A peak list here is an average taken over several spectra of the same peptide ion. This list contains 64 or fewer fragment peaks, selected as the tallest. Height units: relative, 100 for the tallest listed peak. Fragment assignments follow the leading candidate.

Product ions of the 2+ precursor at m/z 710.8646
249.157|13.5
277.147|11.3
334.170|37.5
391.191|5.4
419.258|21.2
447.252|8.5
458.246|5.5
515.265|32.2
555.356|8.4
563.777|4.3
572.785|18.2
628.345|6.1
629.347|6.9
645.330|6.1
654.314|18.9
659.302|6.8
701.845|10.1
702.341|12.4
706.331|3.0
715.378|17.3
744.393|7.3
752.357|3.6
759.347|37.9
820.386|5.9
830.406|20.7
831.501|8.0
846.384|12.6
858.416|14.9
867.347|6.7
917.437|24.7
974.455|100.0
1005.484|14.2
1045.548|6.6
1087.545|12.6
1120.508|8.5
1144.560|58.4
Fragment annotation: 458.246 y3, 515.265 y4, 628.345 y5, 715.378 y6, 830.406 y7, 917.437 y8, 974.455 y9, 1087.545 y10, 1144.560 y11, 572.785 y11++, 654.314 y12++, 277.147 b2, 334.170 b3, 447.252 b4, 706.331 b7, 563.777 y11-H2O++, 249.157 a2, 419.258 a4, 701.845 precursor-H2O++, 702.341 precursor-NH3++, 391.191 internal YGIG
Match: LYGIGSDSIGPWR, probability 0.99
PTMs: none
Chemical formula: C65H97N17O19
Calculated mass: 1419.7147 Da
Share of listed intensity explained: 74%

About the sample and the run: The specimen is from Zea mays. The fragments were produced by CID.